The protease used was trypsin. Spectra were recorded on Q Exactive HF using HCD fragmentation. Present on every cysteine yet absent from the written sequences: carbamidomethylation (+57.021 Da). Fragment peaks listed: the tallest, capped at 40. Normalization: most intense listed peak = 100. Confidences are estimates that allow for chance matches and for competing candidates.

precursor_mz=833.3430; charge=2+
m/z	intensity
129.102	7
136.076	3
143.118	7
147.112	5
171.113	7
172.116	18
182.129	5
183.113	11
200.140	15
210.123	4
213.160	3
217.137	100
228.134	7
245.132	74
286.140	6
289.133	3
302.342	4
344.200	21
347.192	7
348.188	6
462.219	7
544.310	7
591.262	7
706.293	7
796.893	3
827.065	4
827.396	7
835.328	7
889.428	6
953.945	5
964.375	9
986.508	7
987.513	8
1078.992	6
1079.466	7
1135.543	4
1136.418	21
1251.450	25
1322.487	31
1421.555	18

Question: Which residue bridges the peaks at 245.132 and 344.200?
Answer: The residue mass of valine (V) is 99.068, which matches the gap of 99.068.

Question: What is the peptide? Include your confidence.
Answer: MIVADGDEEDEDAEK
Confidence: 99%
Could also be: none

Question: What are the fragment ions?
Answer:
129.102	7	y1-H2O+
136.076	3	unassigned
143.118	7	int(VA-CO)
147.112	5	y1+
171.113	7	int(VA)
172.116	18	unassigned
182.129	5	unassigned
183.113	11	unassigned
200.140	15	unassigned
210.123	4	unassigned
213.160	3	int(IV)
217.137	100	a2+
228.134	7	unassigned
245.132	74	b2+
286.140	6	int(VAD)
289.133	3	unassigned
302.342	4	unassigned
344.200	21	b3+
347.192	7	y3+
348.188	6	unassigned
462.219	7	y4+
544.310	7	unassigned
591.262	7	y5+
706.293	7	y6+
796.893	3	unassigned
827.065	4	unassigned
827.396	7	unassigned
835.328	7	y7+
889.428	6	unassigned
953.945	5	unassigned
964.375	9	y8+
986.508	7	unassigned
987.513	8	unassigned
1078.992	6	unassigned
1079.466	7	unassigned
1135.543	4	unassigned
1136.418	21	y10+
1251.450	25	y11+
1322.487	31	y12+
1421.555	18	y13+